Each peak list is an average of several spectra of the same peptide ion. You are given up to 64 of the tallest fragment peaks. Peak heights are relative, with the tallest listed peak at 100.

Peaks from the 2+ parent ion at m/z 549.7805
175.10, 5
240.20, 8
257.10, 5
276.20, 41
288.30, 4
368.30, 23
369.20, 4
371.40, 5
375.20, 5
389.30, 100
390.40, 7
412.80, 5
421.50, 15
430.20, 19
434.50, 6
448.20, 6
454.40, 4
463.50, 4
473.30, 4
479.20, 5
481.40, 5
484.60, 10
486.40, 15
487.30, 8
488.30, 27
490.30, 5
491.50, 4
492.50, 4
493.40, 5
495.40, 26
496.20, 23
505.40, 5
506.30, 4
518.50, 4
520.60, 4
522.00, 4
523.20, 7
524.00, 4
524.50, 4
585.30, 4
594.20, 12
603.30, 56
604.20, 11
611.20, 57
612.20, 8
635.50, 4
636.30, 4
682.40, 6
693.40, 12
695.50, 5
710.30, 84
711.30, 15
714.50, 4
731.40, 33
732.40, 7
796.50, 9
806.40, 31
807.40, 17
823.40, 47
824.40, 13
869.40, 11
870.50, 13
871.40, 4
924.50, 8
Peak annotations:
175.10	y1
276.20	y2
389.30	y3
488.30	y4
603.30	y5
731.40	y6
430.20	y7^2+
240.20	b2
368.30	b3
611.20	b5
710.30	b6
823.40	b7
924.50	b8
585.30	y5-H2O
479.20	b4-NH3
594.20	b5-NH3
806.40	b7-NH3
369.20	b3 isotope
390.40	y3 isotope
604.20	y5 isotope
612.20	b5 isotope
711.30	b6 isotope
732.40	y6 isotope
807.40	b7-NH3 isotope
824.40	b7 isotope
Leading candidate: E[Glu->pyro-Glu]QQQDVITR (confidence 0.99)
Mods: cyclisation to pyroglutamate on E1; Formula: C45H75N15O17; Calculated mass: 1097.5465 Da; Share of listed intensity explained: 70%; Source protein: Formate acetyltransferase 1 (pflB, P09373); Species: Escherichia coli; Order taken from the database: E1-Q2

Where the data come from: Sampled organism(s): Escherichia coli. Fragmentation by CID. MS2 resolution: low (0.5 m/z tolerance).